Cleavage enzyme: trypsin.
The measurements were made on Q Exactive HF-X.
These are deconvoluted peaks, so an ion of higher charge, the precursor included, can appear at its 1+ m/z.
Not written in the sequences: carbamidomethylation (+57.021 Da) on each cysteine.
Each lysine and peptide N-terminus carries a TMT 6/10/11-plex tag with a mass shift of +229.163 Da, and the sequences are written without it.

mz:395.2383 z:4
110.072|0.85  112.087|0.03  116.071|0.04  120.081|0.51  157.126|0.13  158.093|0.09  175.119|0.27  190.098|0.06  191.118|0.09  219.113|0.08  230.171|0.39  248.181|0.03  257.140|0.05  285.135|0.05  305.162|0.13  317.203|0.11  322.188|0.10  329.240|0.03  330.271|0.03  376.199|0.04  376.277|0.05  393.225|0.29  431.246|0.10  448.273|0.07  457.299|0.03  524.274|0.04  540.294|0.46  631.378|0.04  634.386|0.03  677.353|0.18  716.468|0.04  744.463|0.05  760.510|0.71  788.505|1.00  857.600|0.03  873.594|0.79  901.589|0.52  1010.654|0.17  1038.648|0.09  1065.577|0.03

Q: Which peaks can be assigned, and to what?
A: [(175.119, "y(1)"), (322.188, "y(2)"), (393.225, "y(3)"), (540.294, "y(4)"), (677.353, "y(5)"), (631.378, "y(8)++"), (317.203, "b(1)"), (431.246, "b(2)"), (788.505, "b(3)"), (901.589, "b(4)"), (1038.648, "b(5)"), (158.093, "y(1)-NH3"), (305.162, "y(2)-NH3"), (376.199, "y(3)-NH3"), (760.510, "a(3)"), (873.594, "a(4)"), (1010.654, "a(5)"), (191.118, "internal FA-CO"), (219.113, "internal FA"), (257.140, "internal HF-CO"), (285.135, "internal HF"), (110.072, "imm. H"), (112.087, "imm. R-NH3"), (120.081, "imm. F"), (230.171, "whole tag")]

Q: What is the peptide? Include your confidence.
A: {"SNKLHFAFR": "99%"}